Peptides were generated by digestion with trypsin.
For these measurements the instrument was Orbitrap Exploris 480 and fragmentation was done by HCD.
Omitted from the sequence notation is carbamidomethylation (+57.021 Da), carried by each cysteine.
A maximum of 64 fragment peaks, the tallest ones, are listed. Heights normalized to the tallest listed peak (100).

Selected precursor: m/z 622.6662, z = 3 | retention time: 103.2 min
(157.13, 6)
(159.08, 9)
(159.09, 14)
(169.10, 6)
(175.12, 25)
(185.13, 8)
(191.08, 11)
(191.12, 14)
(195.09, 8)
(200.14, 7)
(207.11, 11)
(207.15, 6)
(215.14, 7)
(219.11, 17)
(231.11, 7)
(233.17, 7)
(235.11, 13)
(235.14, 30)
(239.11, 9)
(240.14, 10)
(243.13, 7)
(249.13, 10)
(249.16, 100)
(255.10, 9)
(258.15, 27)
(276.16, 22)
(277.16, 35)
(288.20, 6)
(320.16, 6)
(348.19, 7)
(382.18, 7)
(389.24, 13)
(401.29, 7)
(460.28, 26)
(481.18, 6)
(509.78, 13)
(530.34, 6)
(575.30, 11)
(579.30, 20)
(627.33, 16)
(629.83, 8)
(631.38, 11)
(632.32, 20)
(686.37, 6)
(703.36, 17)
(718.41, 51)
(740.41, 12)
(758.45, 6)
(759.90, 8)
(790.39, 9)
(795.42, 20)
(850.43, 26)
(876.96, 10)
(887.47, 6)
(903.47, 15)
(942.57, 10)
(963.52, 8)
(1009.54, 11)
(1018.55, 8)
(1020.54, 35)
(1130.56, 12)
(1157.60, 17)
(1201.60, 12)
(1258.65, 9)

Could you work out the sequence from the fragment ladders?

At charge 3+, a precursor m/z of 622.6662 gives a neutral mass of 1864.977 Da.

y ladder, read from the C-terminal end, beginning with water plus a proton (19.018):
y2 276.16: +257.14 = a gap (could be E + K, or R + T, in either order)
y3 389.24: +113.08 = L/I
y4 460.28: +71.04 = A
y5 575.30: +115.02 = a mass that would fit D
y6 632.32: +57.02 = G
y7 703.36: +71.04 = A
y8 850.43: +147.07 = F
y9 963.52: +113.09 = L/I
y10 1020.54: +57.02 = G
y11 1157.60: +137.06 = H
y12 1258.65: +101.05 = T
Subtracting the last y ion from MH+: 607.33 = a stretch of undetermined residues

Starting from a proton (1.007), the b series reads from the N-terminus:
b2 277.16: +276.15 = a gap (could be L/I + Y, in either order)
b3 348.19: +71.03 = A
b? 903.47: +555.28 = a stretch of undetermined residues

From b 348.19, y 1258.65 and the neutral mass: 260.15 = a gap (could be F + L/I, in either order)

What the steps support is <gap 276.15>A<gap 260.15>THGLFAG<gap 115.02>AL<gap 257.14>; they leave the rest open. Leu and Ile weigh the same, so both are written L.

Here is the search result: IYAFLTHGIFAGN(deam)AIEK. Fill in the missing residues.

IY weighs 276.147, for the gap of 276.15.
FL weighs 260.152, for the gap of 260.15.
N(deam) weighs 115.027, for the gap of 115.02.
EK weighs 257.138, for the gap of 257.14.
Total: 1864.972 Da calculated, 1864.977 Da from the precursor.

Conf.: high
Explained peaks:
ion	m/z
a2	249.16
y10	1020.54
b2	277.16
y2-H2O	258.15
y8	850.43
y4	460.28
y2	276.16
y11^2	579.30
y6	632.32
y15^2	795.42
int AF	219.11
y7	703.36
y11	1157.60
b8	903.47
int AF-CO	191.12
y3	389.24
int YA	235.11
y5	575.30
int YA-CO	207.11
y16^2	876.96
y12	1258.65
int TH	239.11
y9	963.52
y14^2	759.90
int HG	195.09
y12^2	629.83
int AI	185.13
int YAF	382.18
b3	348.19
int LT	215.14
int IE	243.13
y13^2	686.37
int AI-CO	157.13